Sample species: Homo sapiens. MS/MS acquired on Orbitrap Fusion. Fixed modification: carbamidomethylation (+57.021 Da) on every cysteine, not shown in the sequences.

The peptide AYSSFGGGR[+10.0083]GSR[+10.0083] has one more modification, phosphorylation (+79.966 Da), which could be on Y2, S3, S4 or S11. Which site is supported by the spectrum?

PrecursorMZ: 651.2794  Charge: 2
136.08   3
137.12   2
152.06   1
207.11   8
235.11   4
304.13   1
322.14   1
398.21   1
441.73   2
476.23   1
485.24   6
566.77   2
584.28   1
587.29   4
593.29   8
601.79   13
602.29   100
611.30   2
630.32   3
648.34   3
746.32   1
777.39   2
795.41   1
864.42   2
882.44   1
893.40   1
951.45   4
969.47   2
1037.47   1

Site = S11; peptide = AYSSFGGGR[+10.0083]GS[+79.9663]R[+10.0083]. y7 at 746.32 and b9 at 893.40: consistent with S11, not with S4. b3 at 322.14, y7 at 746.32 and b9 at 893.40: consistent with S11, not with S3. The fragment evidence, b2 at 235.11, b3 at 322.14 and b9 at 893.40, agrees with S11 but not with Y2.

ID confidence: firm, 99%
Fragment ions:
136.08 → imm. Y
207.11 → a2
235.11 → b2
304.13 → b3-H2O
322.14 → b3
398.21 → y8-H3PO4++
441.73 → y9-H3PO4++
485.24 → y10-H3PO4++
566.77 → y11-H3PO4++
602.29 → p-H3PO4++
648.34 → y7-H3PO4
746.32 → y7
795.41 → y8-H3PO4
882.44 → y9-H3PO4
893.40 → b9
969.47 → y10-H3PO4